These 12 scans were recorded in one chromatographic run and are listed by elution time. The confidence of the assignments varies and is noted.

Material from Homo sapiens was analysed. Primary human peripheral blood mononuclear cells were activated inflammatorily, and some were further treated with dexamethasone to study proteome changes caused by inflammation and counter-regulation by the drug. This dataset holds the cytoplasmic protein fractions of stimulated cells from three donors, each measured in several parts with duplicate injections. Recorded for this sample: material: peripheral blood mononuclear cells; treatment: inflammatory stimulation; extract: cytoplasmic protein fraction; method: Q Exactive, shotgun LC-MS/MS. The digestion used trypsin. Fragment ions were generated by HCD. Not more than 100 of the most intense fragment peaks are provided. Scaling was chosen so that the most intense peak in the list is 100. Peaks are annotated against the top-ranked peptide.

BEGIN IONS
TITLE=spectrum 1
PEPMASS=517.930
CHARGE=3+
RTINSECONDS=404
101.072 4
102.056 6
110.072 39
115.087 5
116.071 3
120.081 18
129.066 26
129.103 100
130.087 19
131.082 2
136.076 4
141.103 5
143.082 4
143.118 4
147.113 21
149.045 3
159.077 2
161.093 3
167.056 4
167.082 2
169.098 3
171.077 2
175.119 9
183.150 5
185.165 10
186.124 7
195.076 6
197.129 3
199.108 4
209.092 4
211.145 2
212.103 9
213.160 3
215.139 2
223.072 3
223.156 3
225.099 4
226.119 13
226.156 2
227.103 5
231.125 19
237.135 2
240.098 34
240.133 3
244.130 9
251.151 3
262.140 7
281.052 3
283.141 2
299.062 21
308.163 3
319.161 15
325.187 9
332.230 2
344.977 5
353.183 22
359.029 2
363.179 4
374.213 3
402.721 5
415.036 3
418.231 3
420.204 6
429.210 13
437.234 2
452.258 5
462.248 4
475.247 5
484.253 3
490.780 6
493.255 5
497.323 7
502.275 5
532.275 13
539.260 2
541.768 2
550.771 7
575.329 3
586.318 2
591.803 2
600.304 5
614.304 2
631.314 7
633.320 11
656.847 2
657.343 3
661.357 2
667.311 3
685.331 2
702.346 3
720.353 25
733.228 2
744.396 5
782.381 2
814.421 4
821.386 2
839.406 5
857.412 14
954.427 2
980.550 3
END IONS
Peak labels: 147.11 y1 +K, 262.14 y2 +D, 319.16 y3 +G, 418.23 y4 +V, 475.25 y5 +G, 532.28 y6 +G, 633.32 y7 +T, 720.35 y8 +S, 857.41 y9 +H, 429.21 y9(2+), 493.26 y10(2+) +K, 550.77 y11(2+) +D, 600.30 y12(2+) +V, 656.85 y13(2+) +L, 240.10 b2 +[Gln->pyro-Glu]-QQ, 353.18 b3 +L, 129.10 y1-18, 130.09 y1-17, 244.13 y2-18, 308.16 y7-18(2+), 702.35 y8-18, 839.41 y9-18, 420.20 y9-18(2+), 484.25 y10-18(2+), 541.77 y11-18(2+), 223.07 b2-17, 814.42 b7-18, 212.10 a2, 325.19 a3, 131.08 int. TG-28, 159.08 int. TG, 185.17 int. LV-28, 213.16 int. LV, 225.10 int. HS, 101.07 Imm-Q, 110.07 Imm-H
Assignment: [Gln->pyro-Glu]-QQLVDKHSTGGVGDK (99%)

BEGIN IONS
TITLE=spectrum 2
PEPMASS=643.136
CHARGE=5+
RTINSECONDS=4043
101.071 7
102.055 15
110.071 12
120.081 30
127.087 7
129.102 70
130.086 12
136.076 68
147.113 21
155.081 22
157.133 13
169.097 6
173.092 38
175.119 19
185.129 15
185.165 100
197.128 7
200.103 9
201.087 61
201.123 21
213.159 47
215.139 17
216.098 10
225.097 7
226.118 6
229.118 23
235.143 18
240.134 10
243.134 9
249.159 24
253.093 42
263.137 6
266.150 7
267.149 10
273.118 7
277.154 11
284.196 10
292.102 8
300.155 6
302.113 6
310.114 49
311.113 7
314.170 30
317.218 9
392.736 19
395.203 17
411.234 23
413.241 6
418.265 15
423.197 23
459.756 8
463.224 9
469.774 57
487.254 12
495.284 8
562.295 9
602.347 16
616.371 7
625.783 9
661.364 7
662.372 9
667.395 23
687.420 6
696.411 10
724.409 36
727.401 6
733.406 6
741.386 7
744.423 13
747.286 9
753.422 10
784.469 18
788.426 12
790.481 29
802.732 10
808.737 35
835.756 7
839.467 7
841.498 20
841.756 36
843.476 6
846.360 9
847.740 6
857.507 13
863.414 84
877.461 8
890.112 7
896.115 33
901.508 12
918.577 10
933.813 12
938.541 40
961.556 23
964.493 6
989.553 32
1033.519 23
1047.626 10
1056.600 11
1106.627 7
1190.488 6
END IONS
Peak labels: 147.11 y1 +K, 317.22 y3 +GL, 418.27 y4 +T, 790.48 y7 +PFK, 918.58 y8 +K, 1047.63 y9 +E, 667.40 y12(2+) +GTK, 753.42 y14(2+) +GD, 839.47 y16(2+) +AT, 1033.52 y20(2+), 741.39 y21(3+) +R, 808.74 y23(3+) +SD, 841.76 y24(3+) +V, 896.12 y25(3+) +Y, 933.81 y26(3+) +L, 213.16 b2 +VL, 284.20 b3 +A, 413.24 b4 +E, 129.10 y1-18, 130.09 y1-17, 201.12 y4-17(2+), 185.17 a2, 314.17 int. LAE, 102.06 Imm-E, 120.08 Imm-F, 136.08 Imm-Y
Assignment: VLAELYVSDREGSDATGDGTKEKPFKTGLK (99%)

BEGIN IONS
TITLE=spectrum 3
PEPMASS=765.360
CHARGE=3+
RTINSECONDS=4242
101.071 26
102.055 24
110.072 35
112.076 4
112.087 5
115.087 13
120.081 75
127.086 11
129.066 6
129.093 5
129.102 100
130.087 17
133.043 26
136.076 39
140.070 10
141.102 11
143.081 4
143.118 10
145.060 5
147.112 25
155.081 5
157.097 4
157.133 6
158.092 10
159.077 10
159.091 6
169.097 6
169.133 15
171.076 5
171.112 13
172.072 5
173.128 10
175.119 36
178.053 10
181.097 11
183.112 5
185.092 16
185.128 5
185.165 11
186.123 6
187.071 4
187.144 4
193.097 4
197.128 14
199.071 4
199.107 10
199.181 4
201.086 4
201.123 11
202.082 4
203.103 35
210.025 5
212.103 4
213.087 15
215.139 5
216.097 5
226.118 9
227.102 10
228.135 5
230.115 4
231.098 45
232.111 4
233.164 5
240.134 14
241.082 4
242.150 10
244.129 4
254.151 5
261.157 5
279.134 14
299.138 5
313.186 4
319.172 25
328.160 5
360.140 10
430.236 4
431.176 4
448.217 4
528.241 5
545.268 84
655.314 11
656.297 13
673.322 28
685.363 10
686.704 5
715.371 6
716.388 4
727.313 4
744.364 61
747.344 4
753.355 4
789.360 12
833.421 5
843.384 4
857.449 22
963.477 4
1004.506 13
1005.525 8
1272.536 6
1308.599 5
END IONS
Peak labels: 175.12 y1 +R, 319.17 y3 +SG, 448.22 y4 +E, 545.27 y5 +P, 673.32 y6 +Q, 744.36 y7 +A, 857.45 y8 +L, 1004.51 y9 +F, 1308.60 y12 +GSC[Carbamidomethyl], 231.10 b2 +TE, 360.14 b3 +E, 431.18 b4 +A, 789.36 b7 +EKT, 158.09 y1-17, 216.10 y4-17(2+), 528.24 y5-17, 655.31 y6-18, 656.30 y6-17, 328.16 y6-18(2+), 213.09 b2-18, 1272.54 b12-17, 203.10 a2, 129.10 int. VG-28, 145.06 int. GS, 157.10 int. VG, 157.13 int. LA-28, 169.13 int. PV-28, 171.11 int. TP-28, 181.10 int. TP-18, 185.13 int. LA, 197.13 int. PV, 199.11 int. TP, 201.09 int. EA, 226.12 int. QP, 227.10 int. PE, 244.13 int. VGS, 254.15 int. PVG, 313.19 int. LAQ, 101.07 Imm-Q, 102.06 Imm-E, 112.09 Imm-R-17, 120.08 Imm-F, 133.04 Imm-C(cam)
Assignment: TEEAEKTPVGSC[Carbamidomethyl]FLAQPESGR with an M+1 precursor (90%)

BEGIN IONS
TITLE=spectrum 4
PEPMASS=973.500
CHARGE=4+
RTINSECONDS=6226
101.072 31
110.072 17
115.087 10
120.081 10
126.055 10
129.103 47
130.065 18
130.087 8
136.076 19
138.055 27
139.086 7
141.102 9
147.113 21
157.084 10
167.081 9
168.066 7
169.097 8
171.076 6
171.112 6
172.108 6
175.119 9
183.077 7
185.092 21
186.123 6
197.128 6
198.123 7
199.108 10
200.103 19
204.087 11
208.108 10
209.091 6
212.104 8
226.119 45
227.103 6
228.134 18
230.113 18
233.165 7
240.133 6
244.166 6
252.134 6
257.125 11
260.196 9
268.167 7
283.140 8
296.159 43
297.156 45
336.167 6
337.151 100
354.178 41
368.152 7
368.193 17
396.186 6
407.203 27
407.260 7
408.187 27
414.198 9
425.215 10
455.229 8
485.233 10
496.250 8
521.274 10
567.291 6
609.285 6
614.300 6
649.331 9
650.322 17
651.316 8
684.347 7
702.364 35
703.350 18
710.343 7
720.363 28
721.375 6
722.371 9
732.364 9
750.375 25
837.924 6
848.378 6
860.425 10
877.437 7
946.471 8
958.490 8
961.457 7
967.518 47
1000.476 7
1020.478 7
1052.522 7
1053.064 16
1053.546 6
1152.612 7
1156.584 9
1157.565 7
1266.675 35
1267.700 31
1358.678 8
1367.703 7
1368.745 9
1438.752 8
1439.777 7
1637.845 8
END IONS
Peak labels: 147.11 y1 +K, 260.20 y2 +L, 407.26 y3 +F, 1267.70 y10, 1368.75 y11 +T, 1439.78 y12 +A, 1053.06 y19(2+), 702.36 y19(3+), 1152.61 y21(2+) +AQ, 226.12 b2 +QP, 354.18 b3 +Q, 425.22 b4 +A, 720.36 b7 +PPT, 1358.68 b13, 129.10 y1-18, 130.09 y1-17, 208.11 b2-18, 209.09 b2-17, 336.17 b3-18, 337.15 b3-17, 407.20 b4-18, 408.19 b4-17, 703.35 b7-17, 1156.58 b11-18, 1157.57 b11-17, 101.07 a1, 198.12 a2, 257.13 int. AQG, 268.17 int. GLP, 296.16 int. PPT, 297.16 int. PQA, 368.19 int. PAQA, 414.20 int. QTPS, 455.23 int. TPQQ, 485.23 int. PSTQA, 496.25 int. PAQAQ, 521.27 int. PPTPQ, 567.29 int. PAQAQA, 649.33 int. PPTPQQ, 110.07 Imm-H, 120.08 Imm-F
Assignment: QPQAPPTPQQTPSTQAQGLPAQAQATPQHQQ[Deamidated]QLFLK (25%); QPQAPPTPQQTPSTQAQGLPAQAQATPQHQ[Deamidated]QQLFLK (20%); QPQAPPTPQQTPSTQAQGLPAQAQATPQHQQQ[Deamidated]LFLK (20%); QPQAPPTPQQTPSTQAQGLPAQAQATPQ[Deamidated]HQQQLFLK (20%)

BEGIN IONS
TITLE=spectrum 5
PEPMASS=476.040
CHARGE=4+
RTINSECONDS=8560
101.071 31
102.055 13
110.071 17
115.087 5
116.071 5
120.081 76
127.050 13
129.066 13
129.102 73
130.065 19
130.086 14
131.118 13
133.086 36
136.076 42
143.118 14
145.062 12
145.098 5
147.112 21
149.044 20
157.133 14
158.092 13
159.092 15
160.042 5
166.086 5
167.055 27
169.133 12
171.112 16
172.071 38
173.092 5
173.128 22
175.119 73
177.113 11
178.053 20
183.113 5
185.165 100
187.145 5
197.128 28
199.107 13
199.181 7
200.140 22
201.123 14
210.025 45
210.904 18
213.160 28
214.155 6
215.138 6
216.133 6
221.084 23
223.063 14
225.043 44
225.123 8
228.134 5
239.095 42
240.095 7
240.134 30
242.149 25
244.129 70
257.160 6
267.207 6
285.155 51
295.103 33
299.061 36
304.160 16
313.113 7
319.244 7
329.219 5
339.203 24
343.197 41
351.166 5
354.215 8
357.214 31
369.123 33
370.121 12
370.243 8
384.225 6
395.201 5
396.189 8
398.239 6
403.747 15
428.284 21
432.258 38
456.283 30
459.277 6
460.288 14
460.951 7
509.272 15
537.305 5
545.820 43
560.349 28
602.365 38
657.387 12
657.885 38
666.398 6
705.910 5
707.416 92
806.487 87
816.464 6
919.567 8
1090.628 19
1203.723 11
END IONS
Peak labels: 175.12 y1 +R, 304.16 y2 +E, 432.26 y3 +K, 560.35 y4 +K, 707.42 y5 +F, 354.22 y5(2+), 806.49 y6 +V, 403.75 y6(2+), 919.57 y7 +I, 460.29 y7(2+), 1090.63 y9 +GN, 545.82 y9(2+), 1203.72 y10 +L, 602.37 y10(2+), 666.40 y11(2+) +Q, 213.16 b2 +VI, 357.21 b4 +SG, 456.28 b5 +V, 158.09 y1-17, 537.31 y9-17(2+), 657.39 y11-18(2+), 657.89 y11-17(2+), 339.20 b4-18, 185.17 a2, 329.22 a4, 428.28 a5, 244.13 int. SGV, 285.16 int. LGN, 384.23 int. GNIV, 398.24 int. GVLQ, 101.07 Imm-Q, 102.06 Imm-E, 120.08 Imm-F
Assignment: VISGVLQLGNIVFKKER with an M+1 precursor (90%)

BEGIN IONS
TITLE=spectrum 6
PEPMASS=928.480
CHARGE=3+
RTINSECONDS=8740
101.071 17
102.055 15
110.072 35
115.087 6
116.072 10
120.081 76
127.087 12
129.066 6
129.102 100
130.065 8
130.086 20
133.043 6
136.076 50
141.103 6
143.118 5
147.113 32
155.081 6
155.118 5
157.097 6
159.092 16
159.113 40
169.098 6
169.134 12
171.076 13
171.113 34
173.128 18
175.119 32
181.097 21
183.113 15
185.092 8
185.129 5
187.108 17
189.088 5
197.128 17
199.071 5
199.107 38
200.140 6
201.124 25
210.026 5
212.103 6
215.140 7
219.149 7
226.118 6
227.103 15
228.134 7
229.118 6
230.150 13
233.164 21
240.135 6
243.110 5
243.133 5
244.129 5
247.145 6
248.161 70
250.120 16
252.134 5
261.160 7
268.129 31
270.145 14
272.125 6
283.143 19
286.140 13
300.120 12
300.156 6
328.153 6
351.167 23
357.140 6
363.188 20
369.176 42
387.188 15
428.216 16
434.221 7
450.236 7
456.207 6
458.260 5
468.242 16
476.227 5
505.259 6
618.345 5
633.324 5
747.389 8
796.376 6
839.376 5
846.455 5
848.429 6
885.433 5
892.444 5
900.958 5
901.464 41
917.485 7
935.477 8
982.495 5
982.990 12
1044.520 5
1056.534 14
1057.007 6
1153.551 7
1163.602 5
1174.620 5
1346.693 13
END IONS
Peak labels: 147.11 y1 +K, 248.16 y2 +T, 363.19 y3 +N[Deamidated], 434.22 y4 +A, 505.26 y5 +A, 618.35 y6 +L, 747.39 y7 +E, 846.46 y8 +V, 917.49 y9 +A, 1174.62 y11 +EK, 1346.69 y13 +AT, 901.46 y18(2+), 982.99 y19(2+) +Y, 1056.53 y20(2+) +F, 187.11 b2 +SV, 982.50 b9, 129.10 y1-18, 130.09 y1-17, 230.15 y2-18, 116.07 y2-17(2+), 244.13 y5-18(2+), 892.44 y18-18(2+), 169.10 b2-18, 159.11 a2, 228.13 int. GVA, 268.13 int. PTS-18, 272.13 int. DGV, 286.14 int. PTS, 300.12 int. PSD, 300.16 int. AVE, 357.14 int. PSDG, 387.19 int. PTST, 456.21 int. PSDGV, 633.32 int. PTSTVF, 102.06 Imm-E, 120.08 Imm-F, 136.08 Imm-Y
Assignment: SVPTSTVFYPSDGVATEKAVELAAN[Deamidated]TK (90%)

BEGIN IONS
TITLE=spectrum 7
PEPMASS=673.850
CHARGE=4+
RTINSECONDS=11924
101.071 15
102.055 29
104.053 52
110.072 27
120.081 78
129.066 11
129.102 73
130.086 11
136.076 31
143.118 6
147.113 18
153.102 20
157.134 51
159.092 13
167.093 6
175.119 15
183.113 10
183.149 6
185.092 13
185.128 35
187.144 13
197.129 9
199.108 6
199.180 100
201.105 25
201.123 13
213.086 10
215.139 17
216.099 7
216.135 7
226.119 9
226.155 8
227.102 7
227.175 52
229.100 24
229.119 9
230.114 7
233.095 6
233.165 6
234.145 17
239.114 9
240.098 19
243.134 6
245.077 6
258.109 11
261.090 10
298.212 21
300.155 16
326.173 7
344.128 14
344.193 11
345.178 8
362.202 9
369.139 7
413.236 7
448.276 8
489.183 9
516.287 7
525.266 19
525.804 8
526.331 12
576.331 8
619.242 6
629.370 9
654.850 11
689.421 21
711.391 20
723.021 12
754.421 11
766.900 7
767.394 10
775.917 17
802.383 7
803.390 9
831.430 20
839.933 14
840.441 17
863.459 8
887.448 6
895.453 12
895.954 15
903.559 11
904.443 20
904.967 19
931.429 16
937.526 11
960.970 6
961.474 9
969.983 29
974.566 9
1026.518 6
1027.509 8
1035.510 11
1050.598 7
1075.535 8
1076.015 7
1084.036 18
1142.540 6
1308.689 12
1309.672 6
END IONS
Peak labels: 147.11 y1 +K, 234.15 y2 +S, 362.20 y3 +Q, 525.27 y4 +Y, 937.53 y7 +RQK, 1050.60 y8 +I, 525.80 y8(2+), 1308.69 y10 +EE, 654.85 y10(2+), 711.39 y11(2+) +I, 775.92 y12(2+) +E, 839.93 y13(2+) +Q, 969.98 y15(2+) +ME, 1035.51 y16(2+) +M, 1084.04 y17(2+) +P, 723.02 y17(3+), 227.18 b2 +LL, 298.21 b3 +A, 526.33 b5 +LD, 754.42 b7 +PM, 1142.54 b10 +MEQ, 129.10 y1-18, 130.09 y1-17, 216.14 y2-18, 344.19 y3-18, 345.18 y3-17, 766.90 y12-18(2+), 767.39 y12-17(2+), 831.43 y13-17(2+), 895.45 y14-18(2+), 895.95 y14-17(2+), 960.97 y15-18(2+), 961.47 y15-17(2+), 1026.52 y16-18(2+), 1075.54 b18-18(2+), 199.18 a2, 157.13 int. LA-28, 185.09 int. DP-28, 185.13 int. LA, 201.11 int. PM-28, 201.12 int. LD-28, 213.09 int. DP, 215.14 int. EI-28, 216.10 int. QS, 229.10 int. PM, 229.12 int. LD, 230.11 int. EQ-28, 233.10 int. ME-28, 240.10 int. EQ-18, 243.13 int. EI, 258.11 int. EQ, 261.09 int. ME, 300.16 int. ALD, 326.17 int. LDP, 344.13 int. DPM, 413.24 int. LALD, 489.18 int. PMME, 101.07 Imm-Q, 102.06 Imm-E, 104.05 Imm-M, 136.08 Imm-Y, 840.44 y13(2+) isotope
Assignment: LLALDPMMEQEIEEIRQKYQSK (99%)

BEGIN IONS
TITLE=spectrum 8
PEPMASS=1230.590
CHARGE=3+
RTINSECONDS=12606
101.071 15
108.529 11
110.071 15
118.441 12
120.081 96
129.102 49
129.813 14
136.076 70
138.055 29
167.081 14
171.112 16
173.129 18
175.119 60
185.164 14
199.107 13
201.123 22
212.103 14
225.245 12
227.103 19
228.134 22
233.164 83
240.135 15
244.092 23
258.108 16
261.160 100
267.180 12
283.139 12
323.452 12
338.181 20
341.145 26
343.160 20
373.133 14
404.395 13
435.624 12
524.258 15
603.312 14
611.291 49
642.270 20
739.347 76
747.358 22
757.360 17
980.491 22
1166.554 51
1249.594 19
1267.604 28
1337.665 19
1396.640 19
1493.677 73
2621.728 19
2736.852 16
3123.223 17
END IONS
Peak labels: 175.12 y1 +R, 338.18 y2 +Y, 524.26 y3 +W, 611.29 y4 +S, 739.35 y5 +Q, 980.49 y7 +QI, 1166.55 y9 +GE, 1267.60 y10 +T, 1396.64 y11 +E, 747.36 y12(2+) +P, 261.16 b2 +LF, 603.31 b5 +VQD, 1249.59 y10-18, 233.16 a2, 173.13 int. TV-28, 199.11 int. PE-28, 201.12 int. TV, 212.10 int. NP, 227.10 int. PE, 228.13 int. VQ, 244.09 int. QD, 258.11 int. QE, 341.15 int. NPE, 343.16 int. VQD, 373.13 int. QDE, 642.27 int. PETGEQ, 101.07 Imm-Q, 120.08 Imm-F, 136.08 Imm-Y
Assignment: LFVQDEKGAFNFDQETVINPETGEQIQSWYR with an M+1 precursor (75%); LFVQDEKGAFN[Deamidated]FDQETVINPETGEQIQSWYR (5%)

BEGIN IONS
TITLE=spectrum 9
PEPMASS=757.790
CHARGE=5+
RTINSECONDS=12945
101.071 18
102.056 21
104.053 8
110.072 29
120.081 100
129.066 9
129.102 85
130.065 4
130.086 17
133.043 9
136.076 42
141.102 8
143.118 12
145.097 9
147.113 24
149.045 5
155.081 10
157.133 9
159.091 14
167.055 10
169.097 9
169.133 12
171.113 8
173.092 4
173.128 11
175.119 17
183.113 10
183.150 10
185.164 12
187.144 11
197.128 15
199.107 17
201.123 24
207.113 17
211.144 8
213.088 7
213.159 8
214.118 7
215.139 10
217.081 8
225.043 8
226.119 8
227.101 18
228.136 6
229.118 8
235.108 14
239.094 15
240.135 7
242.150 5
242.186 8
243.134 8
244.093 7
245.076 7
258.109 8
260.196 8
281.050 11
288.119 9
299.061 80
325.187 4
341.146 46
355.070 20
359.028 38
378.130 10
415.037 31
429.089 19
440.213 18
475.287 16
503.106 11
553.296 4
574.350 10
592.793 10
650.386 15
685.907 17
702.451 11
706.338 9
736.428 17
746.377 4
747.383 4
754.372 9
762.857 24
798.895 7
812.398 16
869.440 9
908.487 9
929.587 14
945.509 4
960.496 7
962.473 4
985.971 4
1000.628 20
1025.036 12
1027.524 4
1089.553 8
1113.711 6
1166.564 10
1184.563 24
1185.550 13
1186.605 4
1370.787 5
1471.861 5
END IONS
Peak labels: 147.11 y1 +K, 260.20 y2 +I, 475.29 y4 +SQ, 574.35 y5 +V, 702.45 y6 +K, 929.59 y8 +NL, 1000.63 y9 +A, 1113.71 y10 +L, 650.39 y12(2+) +DA, 1370.79 y13 +A, 685.91 y13(2+), 1471.86 y14 +T, 736.43 y14(2+), 1025.04 y19(2+), 129.10 b2(2+) +KK, 242.15 b4(2+) +EP, 869.44 b8, 1184.56 b11 +ESV, 592.79 b11(2+), 762.86 b14(2+) +PEN, 812.40 b15(2+) +V, 985.97 b18(2+) +LSF, 130.09 y1-17, 242.19 y2-18, 1166.56 b11-18, 258.11 int. ADA, 288.12 int. TAD, 341.15 int. PEN, 378.13 int. FDD, 440.21 int. VPEN, 553.30 int. PENVL, 101.07 Imm-Q, 102.06 Imm-E, 120.08 Imm-F
Assignment: KKEPVGDDESVPENVLSFDDLTADALANLKVSQIK (90%)

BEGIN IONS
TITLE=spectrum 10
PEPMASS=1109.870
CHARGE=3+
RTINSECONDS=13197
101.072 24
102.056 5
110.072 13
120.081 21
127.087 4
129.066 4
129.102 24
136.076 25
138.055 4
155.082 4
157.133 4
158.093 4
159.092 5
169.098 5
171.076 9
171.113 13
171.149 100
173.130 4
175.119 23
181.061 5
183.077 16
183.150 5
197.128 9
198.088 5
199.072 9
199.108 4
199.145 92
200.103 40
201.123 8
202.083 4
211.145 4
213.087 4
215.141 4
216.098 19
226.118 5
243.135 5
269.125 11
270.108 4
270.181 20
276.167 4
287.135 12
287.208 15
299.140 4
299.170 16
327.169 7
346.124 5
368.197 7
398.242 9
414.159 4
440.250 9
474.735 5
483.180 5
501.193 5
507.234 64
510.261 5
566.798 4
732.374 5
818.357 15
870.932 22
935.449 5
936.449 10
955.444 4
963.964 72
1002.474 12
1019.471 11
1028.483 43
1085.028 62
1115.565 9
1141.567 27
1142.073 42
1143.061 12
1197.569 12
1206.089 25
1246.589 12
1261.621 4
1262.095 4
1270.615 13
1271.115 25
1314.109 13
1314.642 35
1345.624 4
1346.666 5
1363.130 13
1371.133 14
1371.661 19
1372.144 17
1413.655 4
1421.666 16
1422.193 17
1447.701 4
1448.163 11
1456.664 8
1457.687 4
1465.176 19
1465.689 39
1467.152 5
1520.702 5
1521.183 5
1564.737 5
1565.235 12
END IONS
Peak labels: 175.12 y1 +R, 276.17 y2 +T, 507.23 y4 +AC[Carbamidomethyl], 474.74 y8(2+), 510.26 y9(2+) +A, 566.80 y10(2+) +L, 732.37 y13(2+) +TVM, 870.93 y15(2+) +YN, 935.45 y16(2+) +E, 963.96 y17(2+) +G, 1028.48 y18(2+) +E, 1085.03 y19(2+) +I, 1141.57 y20(2+) +I, 1206.09 y21(2+) +E, 1270.62 y22(2+) +E, 1314.11 y23(2+) +S, 1371.13 y24(2+) +N, 1421.67 y25(2+) +T, 1465.18 y26(2+) +S, 1564.74 y28(2+) +AQ, 199.15 b2 +VV, 270.18 b3 +A, 398.24 b4 +Q, 1457.69 b14, 158.09 y1-17, 818.36 y7-17, 1002.47 y9-17, 1115.57 y10-17, 1246.59 y11-17, 955.44 y17-17(2+), 1019.47 y18-18(2+), 1197.57 y21-17(2+), 1261.62 y22-18(2+), 1262.10 y22-17(2+), 1456.66 y26-17(2+), 1520.70 y27-17(2+), 171.15 a2, 171.11 int. VA, 173.13 int. TV-28, 198.09 int. QS-18, 200.10 int. AQ, 201.12 int. TV, 202.08 int. NS, 215.14 int. EI-28, 216.10 int. QS, 243.14 int. EI, 269.13 int. AQS-18, 287.14 int. AQS, 299.17 int. VAQ, 346.12 int. SEE, 101.07 Imm-Q, 102.06 Imm-E, 136.08 Imm-Y, 1142.07 y20(2+) isotope, 1271.12 y22(2+) isotope, 1465.69 y26(2+) isotope, 1565.24 y28(2+) isotope
Assignment: VVAQSTNSEEIIEGEYNTVMLAIGRDAC[Carbamidomethyl]TR with an M+1 precursor (85%); VVAQSTN[Deamidated]SEEIIEGEYNTVMLAIGRDAC[Carbamidomethyl]TR (5%)

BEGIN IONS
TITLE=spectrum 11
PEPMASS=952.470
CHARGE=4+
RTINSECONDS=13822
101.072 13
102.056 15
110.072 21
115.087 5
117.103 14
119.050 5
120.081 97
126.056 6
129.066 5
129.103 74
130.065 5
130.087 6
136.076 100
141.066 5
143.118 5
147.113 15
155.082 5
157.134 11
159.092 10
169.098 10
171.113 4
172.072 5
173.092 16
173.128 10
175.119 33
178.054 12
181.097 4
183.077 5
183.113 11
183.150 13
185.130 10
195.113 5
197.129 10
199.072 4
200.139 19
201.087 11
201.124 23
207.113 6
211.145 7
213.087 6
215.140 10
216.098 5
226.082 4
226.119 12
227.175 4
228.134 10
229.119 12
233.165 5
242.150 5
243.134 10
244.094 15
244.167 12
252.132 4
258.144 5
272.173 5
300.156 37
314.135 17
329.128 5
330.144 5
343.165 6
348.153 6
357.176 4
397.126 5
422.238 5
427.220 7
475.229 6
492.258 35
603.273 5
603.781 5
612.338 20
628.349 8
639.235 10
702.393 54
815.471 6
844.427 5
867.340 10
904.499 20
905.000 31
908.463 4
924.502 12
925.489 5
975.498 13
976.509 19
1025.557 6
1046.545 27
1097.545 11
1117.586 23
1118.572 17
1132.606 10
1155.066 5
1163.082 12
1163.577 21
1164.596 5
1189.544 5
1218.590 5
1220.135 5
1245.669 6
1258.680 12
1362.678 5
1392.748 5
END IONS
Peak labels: 175.12 y1 +R, 492.26 y4 +PGY, 702.39 y6 +PL, 815.47 y7 +L, 975.50 y8 +C[Carbamidomethyl], 1046.55 y9 +A, 1117.59 y10 +A, 1245.67 y11 +K, 1392.75 y12 +F, 924.50 y16(2+), 1163.08 y20(2+), 201.09 b2 +EA, 348.15 b3 +F, 603.27 b12(2+), 475.23 y4-17, 183.08 b2-18, 330.14 b3-18, 628.35 b6-18, 844.43 b8-18, 102.06 a1, 173.09 a2, 357.18 int. NEL, 120.08 Imm-F, 136.08 Imm-Y, 976.51 y8 isotope, 1163.58 y20(2+) isotope
Assignment: EAFAKVDTDGNGYISFNELNDLFKAAC[Carbamidomethyl]LPLPGYR with an M+1 precursor (80%); EAFAKVDTDGNGYISFN[Deamidated]ELNDLFKAAC[Carbamidomethyl]LPLPGYR (5%)

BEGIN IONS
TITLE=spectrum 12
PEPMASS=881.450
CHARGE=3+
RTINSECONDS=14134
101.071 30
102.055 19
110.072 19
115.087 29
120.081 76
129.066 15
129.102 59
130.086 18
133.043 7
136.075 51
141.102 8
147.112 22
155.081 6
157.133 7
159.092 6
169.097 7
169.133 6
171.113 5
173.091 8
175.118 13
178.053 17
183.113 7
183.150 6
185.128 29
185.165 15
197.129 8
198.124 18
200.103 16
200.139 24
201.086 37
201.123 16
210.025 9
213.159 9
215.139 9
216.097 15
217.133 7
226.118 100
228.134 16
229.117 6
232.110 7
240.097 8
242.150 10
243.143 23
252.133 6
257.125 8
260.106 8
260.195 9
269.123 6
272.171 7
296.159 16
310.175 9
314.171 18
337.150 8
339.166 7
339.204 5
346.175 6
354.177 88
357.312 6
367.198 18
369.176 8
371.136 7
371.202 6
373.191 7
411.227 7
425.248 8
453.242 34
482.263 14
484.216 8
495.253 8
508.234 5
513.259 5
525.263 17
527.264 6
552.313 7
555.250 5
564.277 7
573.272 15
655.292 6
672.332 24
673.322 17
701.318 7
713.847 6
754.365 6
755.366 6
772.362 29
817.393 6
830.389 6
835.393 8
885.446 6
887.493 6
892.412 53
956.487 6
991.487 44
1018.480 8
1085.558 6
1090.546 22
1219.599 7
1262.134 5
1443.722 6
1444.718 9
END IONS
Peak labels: 147.11 y1 +K, 310.18 y2 +Y, 411.23 y3 +T, 525.26 y4 +N, 672.33 y5 +F, 835.39 y6 +Y, 892.41 y7 +G, 991.49 y8 +V, 1090.55 y9 +V, 1443.72 y12 +PQQ, 201.09 b2 +EA, 314.17 b3 +L, 513.26 b5 +AQ, 772.36 b7 +C[Carbamidomethyl]V, 885.45 b8 +L, 956.49 b9 +A, 129.10 y1-18, 130.09 y1-17, 508.23 y4-17, 817.39 y6-18, 713.85 y12-17(2+), 296.16 b3-18, 367.20 b4-18, 495.25 b5-18, 655.29 b6-18, 102.06 a1, 173.09 a2, 354.18 int. PQQ, 373.19 int. C[Carbamidomethyl]VL, 453.24 int. PQQV, 552.31 int. PQQVV, 101.07 Imm-Q, 120.08 Imm-F, 133.04 Imm-C(cam), 136.08 Imm-Y, 1444.72 y12 isotope
Assignment: EALAQC[Carbamidomethyl]VLAEIPQQVVGYFNTYK with an M+1 precursor (90%)